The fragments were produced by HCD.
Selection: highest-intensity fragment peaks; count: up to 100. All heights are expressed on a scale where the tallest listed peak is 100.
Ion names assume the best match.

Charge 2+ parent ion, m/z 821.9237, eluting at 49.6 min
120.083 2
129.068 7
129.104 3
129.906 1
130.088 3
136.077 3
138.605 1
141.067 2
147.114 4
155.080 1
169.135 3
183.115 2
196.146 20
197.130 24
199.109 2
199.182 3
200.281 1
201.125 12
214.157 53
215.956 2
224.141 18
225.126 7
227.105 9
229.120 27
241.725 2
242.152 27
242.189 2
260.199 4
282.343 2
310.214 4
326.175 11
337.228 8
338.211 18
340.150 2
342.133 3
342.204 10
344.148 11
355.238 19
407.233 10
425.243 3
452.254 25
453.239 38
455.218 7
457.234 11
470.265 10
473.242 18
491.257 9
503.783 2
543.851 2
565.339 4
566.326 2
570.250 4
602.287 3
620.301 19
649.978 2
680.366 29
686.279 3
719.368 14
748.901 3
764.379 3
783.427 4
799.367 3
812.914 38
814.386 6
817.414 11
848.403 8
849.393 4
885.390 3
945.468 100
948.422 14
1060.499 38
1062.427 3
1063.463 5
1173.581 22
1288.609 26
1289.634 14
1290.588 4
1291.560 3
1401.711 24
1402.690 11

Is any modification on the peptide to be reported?
Yes. Modification entry: carbamidomethylation on C11.

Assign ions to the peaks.
201.125 [y2-NH3], 214.157 [a2], 224.141 [b2-H2O], 225.126 [b2-NH3], 229.120 [int. LD], 242.152 [b2], 337.228 [b3-H2O], 338.211 [b3-NH3], 342.204 [int. LLD], 355.238 [b3], 452.254 [b4-H2O], 453.239 [b4-NH3], 470.265 [b4], 473.242 [y8 2+], 491.257 [y4], 565.339 [b5-H2O], 566.326 [b5-NH3], 602.287 [y5-H2O], 620.301 [y5], 680.366 [b6-H2O], 719.368 [y6], 748.901 [y13-H2O 2+], 812.914 [precursor-H2O 2+], 848.403 [y7], 945.468 [y8], 1060.499 [y9], 1173.581 [y10], 1288.609 [y11], 1401.711 [y12]

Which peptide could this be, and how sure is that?
QLLDLDPEVEC(cam)LKA
Probability correct: 0.99
Also possible: nothing close

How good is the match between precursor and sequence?
Calculation gives m/z 821.9215, hence an error of +2.7 ppm.

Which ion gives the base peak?
m/z: 945.468 | Ion: y8 | Description: the last 8 residues (PEVECLKA), charge 1+

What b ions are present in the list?
b2, b3 and b4.